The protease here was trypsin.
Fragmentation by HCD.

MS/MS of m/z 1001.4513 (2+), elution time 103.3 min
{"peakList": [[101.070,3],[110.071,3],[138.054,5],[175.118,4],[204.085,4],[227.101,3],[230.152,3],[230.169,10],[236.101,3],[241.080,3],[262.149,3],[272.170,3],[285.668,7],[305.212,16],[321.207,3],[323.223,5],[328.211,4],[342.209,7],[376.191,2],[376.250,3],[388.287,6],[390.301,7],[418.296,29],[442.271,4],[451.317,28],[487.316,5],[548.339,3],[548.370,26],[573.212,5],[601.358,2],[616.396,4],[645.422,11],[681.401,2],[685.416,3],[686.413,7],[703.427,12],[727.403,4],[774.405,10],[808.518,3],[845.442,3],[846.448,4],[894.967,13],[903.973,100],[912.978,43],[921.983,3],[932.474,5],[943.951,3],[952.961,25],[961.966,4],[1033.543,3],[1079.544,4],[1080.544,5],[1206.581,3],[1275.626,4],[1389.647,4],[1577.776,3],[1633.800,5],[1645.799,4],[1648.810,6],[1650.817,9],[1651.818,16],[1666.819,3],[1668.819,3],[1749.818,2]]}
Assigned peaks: 175.118 y1; 262.149 y2; 376.191 y3; 774.405 y7; 845.442 y8; 932.474 y9; 1079.544 y10; 418.296 b1; 487.316 b2-H3PO4; 601.358 b3-H3PO4; 390.301 a1; 305.212 tag ion; 1080.544 y10 13C
Peptide call: [TMTpro]-LS[Phospho]NGS[Phospho]FSAPSLTNSR
Reliability: highly likely, 90%
Mods: a TMTpro tag on the N-terminus, phosphorylation on S2 and phosphorylation on S5 | Chemical formula: C72[13C]7H131N21[15N]2O33P2 | Calculated mass: 2000.8930 Da | Intensity explained: 18% | Bond coverage: 8 of 14 | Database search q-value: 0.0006 | Order taken from the database: S2-S5, P9-T12